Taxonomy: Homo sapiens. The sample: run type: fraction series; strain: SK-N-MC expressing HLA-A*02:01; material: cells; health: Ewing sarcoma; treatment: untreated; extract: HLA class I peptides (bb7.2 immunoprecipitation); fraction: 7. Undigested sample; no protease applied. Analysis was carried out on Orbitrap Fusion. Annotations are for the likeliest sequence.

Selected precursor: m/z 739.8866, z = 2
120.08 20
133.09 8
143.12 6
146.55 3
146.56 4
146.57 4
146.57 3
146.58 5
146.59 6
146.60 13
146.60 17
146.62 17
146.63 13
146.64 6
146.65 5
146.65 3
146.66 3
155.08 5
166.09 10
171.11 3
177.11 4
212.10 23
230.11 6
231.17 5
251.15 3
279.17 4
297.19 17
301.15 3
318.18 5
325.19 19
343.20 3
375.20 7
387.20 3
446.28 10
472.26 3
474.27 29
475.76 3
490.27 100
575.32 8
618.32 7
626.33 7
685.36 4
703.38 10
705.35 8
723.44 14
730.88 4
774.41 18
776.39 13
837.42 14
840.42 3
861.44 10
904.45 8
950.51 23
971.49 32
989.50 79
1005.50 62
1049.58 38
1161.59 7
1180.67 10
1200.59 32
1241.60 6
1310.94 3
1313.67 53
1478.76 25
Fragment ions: [(120.08, "imm F"), (143.12, "a2"), (155.08, "internal PG"), (166.09, "y1"), (171.11, "b2"), (212.10, "internal PGG"), (230.11, "internal TQ"), (279.17, "y2"), (301.15, "internal TQA"), (318.18, "b3"), (325.19, "internal PGGL"), (375.20, "b4"), (446.28, "a5"), (474.27, "b5"), (490.27, "y5"), (575.32, "b6"), (618.32, "y6"), (685.36, "b7-H2O"), (703.38, "b7"), (705.35, "y7"), (730.88, "p-H2O^2+"), (774.41, "b8"), (776.39, "y8"), (861.44, "b9"), (904.45, "y9"), (971.49, "b10-H2O"), (989.50, "b10"), (1005.50, "y10"), (1161.59, "y12"), (1200.59, "b13"), (1313.67, "b14"), (1478.76, "p")]
Shortlist:
  GLFGVTQASQPGGLF - near certain, 99%
Modified residues: none | Precursor mass error: +1.4 ppm | Share of listed intensity explained: 70% | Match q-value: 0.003 | Protein's organism: Homo sapiens | Precursor neutral mass: 1477.759 Da